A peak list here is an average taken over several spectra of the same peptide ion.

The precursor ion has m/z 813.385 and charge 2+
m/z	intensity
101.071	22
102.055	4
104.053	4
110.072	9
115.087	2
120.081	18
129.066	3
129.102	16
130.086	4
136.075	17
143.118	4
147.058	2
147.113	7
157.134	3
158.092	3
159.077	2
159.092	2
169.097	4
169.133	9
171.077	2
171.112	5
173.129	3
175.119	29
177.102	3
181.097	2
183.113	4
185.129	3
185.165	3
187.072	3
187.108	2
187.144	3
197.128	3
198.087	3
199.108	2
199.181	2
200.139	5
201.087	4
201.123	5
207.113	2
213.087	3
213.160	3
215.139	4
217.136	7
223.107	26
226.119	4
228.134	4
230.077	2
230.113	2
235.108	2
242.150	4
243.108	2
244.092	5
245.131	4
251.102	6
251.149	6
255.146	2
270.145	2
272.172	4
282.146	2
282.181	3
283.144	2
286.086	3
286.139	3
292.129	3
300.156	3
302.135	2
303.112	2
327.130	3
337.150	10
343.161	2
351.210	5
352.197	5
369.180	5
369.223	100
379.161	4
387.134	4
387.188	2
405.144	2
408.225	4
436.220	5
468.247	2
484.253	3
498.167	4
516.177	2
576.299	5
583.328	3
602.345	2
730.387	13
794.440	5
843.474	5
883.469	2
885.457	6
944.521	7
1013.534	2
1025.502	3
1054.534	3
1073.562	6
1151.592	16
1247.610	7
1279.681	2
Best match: SYQC(pam)ETIFVDPPR 99%
PTMs: propionamide on C4
Molecular formula: C72H108N18O23S
Theoretical neutral mass: 1624.7555 Da
Interpreted peaks: 101.071 imm Q, 102.055 imm E, 120.081 imm F, 136.075 imm Y, 158.092 y1-NH3, 175.119 y1, 187.144 TI-CO internal, 197.128 TI-H2O internal, 213.087 DP internal, 215.139 TI internal, 223.107 a2, 251.102 b2, 255.146 y2-NH3, 272.172 y2, 292.129 YQ internal, 303.112 QC(pam) internal, 351.210 y3-H2O, 352.197 y3-NH3, 369.223 y3, 379.161 b3, 387.134 C(pam)ET-H2O internal, 405.144 C(pam)ET internal, 484.253 y4, 730.387 y6, 843.474 y7, 944.521 y8, 1073.562 y9, 1247.610 y10

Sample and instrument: Organism of origin: Escherichia coli. Method used for fragmentation: HCD.